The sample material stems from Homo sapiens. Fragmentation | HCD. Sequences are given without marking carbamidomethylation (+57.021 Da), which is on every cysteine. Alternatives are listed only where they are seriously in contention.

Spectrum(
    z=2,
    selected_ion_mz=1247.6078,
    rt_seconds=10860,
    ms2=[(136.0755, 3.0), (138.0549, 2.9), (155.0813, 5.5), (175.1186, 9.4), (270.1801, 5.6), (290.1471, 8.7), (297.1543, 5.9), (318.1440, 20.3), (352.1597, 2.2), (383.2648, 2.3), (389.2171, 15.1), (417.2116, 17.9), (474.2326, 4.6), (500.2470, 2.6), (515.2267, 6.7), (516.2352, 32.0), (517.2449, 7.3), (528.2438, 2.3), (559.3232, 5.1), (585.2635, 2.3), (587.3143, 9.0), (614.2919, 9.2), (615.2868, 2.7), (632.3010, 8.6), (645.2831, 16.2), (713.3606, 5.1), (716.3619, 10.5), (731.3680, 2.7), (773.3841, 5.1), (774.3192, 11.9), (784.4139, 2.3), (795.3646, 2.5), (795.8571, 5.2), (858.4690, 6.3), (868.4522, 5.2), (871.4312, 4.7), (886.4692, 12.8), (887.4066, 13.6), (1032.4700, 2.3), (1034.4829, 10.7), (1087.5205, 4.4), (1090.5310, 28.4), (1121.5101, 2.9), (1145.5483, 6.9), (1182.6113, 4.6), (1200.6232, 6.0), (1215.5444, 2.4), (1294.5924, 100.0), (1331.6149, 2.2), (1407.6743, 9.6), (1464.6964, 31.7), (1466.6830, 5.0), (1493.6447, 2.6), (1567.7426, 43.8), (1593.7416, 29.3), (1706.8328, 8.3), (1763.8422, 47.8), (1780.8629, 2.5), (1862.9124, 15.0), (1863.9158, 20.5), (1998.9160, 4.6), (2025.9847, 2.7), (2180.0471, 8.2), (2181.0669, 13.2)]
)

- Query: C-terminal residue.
  R = arginine.

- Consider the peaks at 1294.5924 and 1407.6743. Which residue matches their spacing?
  With a residue mass of 113.0841, leucine or isoleucine (L/I) matches the gap of 113.0819.

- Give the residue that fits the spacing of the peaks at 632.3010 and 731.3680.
  The residue mass of valine (V) is 99.0684, which matches the gap of 99.0670.

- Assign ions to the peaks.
  m/z 175.1186: y1 +R
m/z 290.1471: y2 +D
m/z 516.2352: y4 +PE
m/z 645.2831: y5 +E
m/z 774.3192: y6 +E
m/z 887.4066: y7 +L
m/z 1034.4829: y8 +F
m/z 1294.5924: y10 +PY
m/z 1407.6743: y11 +L
m/z 1464.6964: y12 +G
m/z 1593.7416: y13 +E
m/z 1706.8328: y14 +L
m/z 1763.8422: y15 +G
m/z 1862.9124: y16 +V
m/z 2025.9847: y17 +Y
m/z 2180.0471: y19 +PG
m/z 1090.5310: y19^2+
m/z 632.3010: b6
m/z 731.3680: b7 +V
m/z 1200.6232: b12
m/z 1145.5483: y20-18^2+
m/z 297.1543: b3-18
m/z 614.2919: b6-18
m/z 713.3606: b7-18
m/z 1182.6113: b12-18
m/z 155.0813: int(PG)
m/z 270.1801: int(VGL)
m/z 318.1440: int(PGY)
m/z 417.2116: int(PGYV)
m/z 474.2326: int(PGYVG)
m/z 587.3143: int(PGYVGL)
m/z 136.0755: immonium Y
m/z 1863.9158: y16 M+1
m/z 2181.0669: y19 M+1

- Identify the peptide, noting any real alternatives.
  VSQPGYVGLEGLPYFLEEPEDR [almost certain, 99%]